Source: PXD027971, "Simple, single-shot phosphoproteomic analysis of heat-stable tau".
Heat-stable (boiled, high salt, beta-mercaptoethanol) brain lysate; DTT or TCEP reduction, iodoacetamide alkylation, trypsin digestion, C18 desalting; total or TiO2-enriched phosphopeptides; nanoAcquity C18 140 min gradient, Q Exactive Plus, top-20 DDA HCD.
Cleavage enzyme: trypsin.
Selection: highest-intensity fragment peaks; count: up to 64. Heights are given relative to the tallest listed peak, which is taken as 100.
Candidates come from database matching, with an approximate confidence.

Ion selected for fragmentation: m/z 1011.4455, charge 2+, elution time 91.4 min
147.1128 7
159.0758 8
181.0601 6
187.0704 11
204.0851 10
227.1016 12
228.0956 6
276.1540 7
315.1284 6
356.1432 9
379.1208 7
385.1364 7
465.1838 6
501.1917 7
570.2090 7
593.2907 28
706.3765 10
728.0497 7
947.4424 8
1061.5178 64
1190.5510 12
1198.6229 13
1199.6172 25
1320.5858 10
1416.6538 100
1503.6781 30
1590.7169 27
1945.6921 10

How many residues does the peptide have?
The peptide is 19 residues long.

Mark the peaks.
y1 +K = 147.11 | y2 +E = 276.15 | y5 +TCL = 593.29 | y6 +I = 706.38 | y9 +PEE = 1061.52 | y10 +E = 1190.55 | y12 +PE = 1416.65 | y13 +S = 1503.68 | y14 +S = 1590.72 | b2 +GE = 187.07 | y8-NH3 = 947.44 | b6-H2O = 501.19 | a2 = 159.08 | internal-PE = 227.10 | internal-PEE = 356.14

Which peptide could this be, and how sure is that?
GESSASSPEEPEEITCLEK, probability 0.99

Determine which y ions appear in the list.
y1, y2, y5, y6, y9, y10, y12, y13 and y14.

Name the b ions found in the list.
b2.